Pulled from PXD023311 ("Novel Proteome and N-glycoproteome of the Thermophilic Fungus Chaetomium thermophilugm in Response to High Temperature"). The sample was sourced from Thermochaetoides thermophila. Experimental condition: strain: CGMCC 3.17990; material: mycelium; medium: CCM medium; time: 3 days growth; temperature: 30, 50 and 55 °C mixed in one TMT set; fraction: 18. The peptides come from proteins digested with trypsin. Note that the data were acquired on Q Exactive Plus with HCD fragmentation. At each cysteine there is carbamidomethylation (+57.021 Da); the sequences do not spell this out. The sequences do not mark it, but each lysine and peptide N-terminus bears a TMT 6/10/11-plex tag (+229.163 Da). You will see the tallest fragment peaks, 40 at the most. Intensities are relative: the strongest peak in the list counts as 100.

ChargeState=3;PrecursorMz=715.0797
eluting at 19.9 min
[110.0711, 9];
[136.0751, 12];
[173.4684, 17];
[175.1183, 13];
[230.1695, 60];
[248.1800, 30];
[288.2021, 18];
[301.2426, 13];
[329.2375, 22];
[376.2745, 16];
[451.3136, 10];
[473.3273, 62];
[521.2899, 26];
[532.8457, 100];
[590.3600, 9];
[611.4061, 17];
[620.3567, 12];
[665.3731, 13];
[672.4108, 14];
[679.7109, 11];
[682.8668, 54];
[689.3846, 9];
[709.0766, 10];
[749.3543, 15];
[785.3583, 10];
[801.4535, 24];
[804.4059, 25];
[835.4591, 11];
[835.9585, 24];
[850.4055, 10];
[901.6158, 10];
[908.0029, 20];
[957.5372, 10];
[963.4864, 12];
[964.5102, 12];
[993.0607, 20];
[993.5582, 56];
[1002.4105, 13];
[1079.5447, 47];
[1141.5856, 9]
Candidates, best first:
1) VTIEEYN(+0.98)YAKPK (0.99)
Mods: deamidation on N7; Formula: C91[13C]12H162N17[15N]3O28; Calculated monoisotopic mass: 2142.2181 Da; Explained intensity: 53%; Backbone bonds with an ion: 8 of 11; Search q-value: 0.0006; Protein match: N-acetylmuramoyl-L-alanine amidase (CTHT_0004320, G0RZV3); Location: 207-218; Taxon: Chaetomium thermophilum; Measured neutral mass: 2142.217 Da; Order taken from the database: T2-E4, A9-K10
Annotation:
[110.0711, 9] <?>;
[136.0751, 12] <immonium Y>;
[173.4684, 17] <?>;
[175.1183, 13] <?>;
[230.1695, 60] <cleaved tag>;
[248.1800, 30] <?>;
[288.2021, 18] <?>;
[301.2426, 13] <a1>;
[329.2375, 22] <b1>;
[376.2745, 16] <y1>;
[451.3136, 10] <y4 2+>;
[473.3273, 62] <y2>;
[521.2899, 26] <?>;
[532.8457, 100] <y5 2+>;
[590.3600, 9] <y6 2+>;
[611.4061, 17] <?>;
[620.3567, 12] <?>;
[665.3731, 13] <?>;
[672.4108, 14] <b4>;
[679.7109, 11] <?>;
[682.8668, 54] <?>;
[689.3846, 9] <?>;
[709.0766, 10] <prec-H2O 3+>;
[749.3543, 15] <?>;
[785.3583, 10] <?>;
[801.4535, 24] <b5>;
[804.4059, 25] <?>;
[835.4591, 11] <?>;
[835.9585, 24] <b10 2+>;
[850.4055, 10] <?>;
[901.6158, 10] <y4>;
[908.0029, 20] <y11 2+>;
[957.5372, 10] <?>;
[963.4864, 12] <?>;
[964.5102, 12] <b6>;
[993.0607, 20] <?>;
[993.5582, 56] <?>;
[1002.4105, 13] <?>;
[1079.5447, 47] <b7>;
[1141.5856, 9] <?>